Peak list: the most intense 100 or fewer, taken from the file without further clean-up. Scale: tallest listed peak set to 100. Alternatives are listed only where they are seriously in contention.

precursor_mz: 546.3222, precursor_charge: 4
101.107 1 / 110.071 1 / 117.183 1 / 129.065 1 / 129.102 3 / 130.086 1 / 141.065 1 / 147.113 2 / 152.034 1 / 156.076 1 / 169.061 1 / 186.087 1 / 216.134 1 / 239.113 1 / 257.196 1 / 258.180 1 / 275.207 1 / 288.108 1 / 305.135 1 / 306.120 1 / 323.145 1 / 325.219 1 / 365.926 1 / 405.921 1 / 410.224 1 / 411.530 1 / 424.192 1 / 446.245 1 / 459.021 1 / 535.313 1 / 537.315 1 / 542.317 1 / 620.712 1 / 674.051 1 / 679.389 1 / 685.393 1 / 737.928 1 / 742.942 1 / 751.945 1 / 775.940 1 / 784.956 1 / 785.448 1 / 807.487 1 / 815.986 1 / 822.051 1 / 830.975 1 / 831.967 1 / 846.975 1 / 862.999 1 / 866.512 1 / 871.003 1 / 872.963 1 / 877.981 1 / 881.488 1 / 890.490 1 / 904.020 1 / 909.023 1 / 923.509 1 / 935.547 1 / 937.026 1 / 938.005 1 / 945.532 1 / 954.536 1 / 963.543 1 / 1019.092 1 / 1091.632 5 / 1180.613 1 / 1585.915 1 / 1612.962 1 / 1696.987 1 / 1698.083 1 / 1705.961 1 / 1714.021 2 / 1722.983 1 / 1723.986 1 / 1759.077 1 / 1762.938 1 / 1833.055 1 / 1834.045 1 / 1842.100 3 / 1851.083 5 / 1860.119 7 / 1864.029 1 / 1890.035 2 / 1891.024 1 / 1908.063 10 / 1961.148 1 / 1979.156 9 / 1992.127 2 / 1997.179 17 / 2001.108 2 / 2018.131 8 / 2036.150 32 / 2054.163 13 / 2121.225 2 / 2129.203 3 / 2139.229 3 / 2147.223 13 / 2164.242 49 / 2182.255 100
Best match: GQHTKTTGRRGRTVGVSKKK, fairly high
Modified residues: none
Calculated mass: 2181.2567 Da
Intensity explained: 66%
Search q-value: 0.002
Protein: Small ribosomal subunit protein uS13 (RPS18, P62269)
Protein positions: 133-152
Stretches of unproven order: G1-Q2, T6-R9, R10-R12, T13-V16
Matched peaks: 101.11 imm. K | 110.07 imm. H | 129.10 y1-H2O | 130.09 y1-NH3 | 147.11 y1 | 169.06 b2-NH3 | 186.09 b2 | 257.20 y2-H2O | 258.18 y2-NH3 | 275.21 y2 | 305.14 b3-H2O | 306.12 b3-NH3 | 323.15 b3 | 405.92 y11+++ | 424.19 b4 | 446.25 b12+++ | 620.71 y17+++ | 679.39 b19+++ | 807.49 y15-NH3++ | 815.99 y15++ | 846.98 b16++ | 881.49 b17-H2O++ | 890.49 b17++ | 945.53 b18-H2O++ | 954.54 b18++ | 1091.63 parent++ | 1612.96 y15-H2O | 1759.08 y16 | 1762.94 b17-NH3 | 1842.10 y17-H2O | 1860.12 y17 | 1890.04 b18-H2O | 1891.02 b18-H2O isotope | 1908.06 b18 | 1979.16 y18-H2O | 1997.18 y18 | 2018.13 b19-H2O | 2036.15 b19 | 2182.26 parent

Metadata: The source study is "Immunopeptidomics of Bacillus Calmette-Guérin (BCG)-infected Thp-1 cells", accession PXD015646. Recorded for this sample: organism: Homo sapiens infected with Mycobacterium bovis BCG; strain: THP-1; material: macrophage-like cells (PMA-differentiated); treatment: infection with BCG-GFP; extract: HLA class I-bound peptides (W6/32 immunoprecipitation); fraction: pooled even HPLC fractions. Protease: none. The instrument used was Orbitrap Fusion Lumos.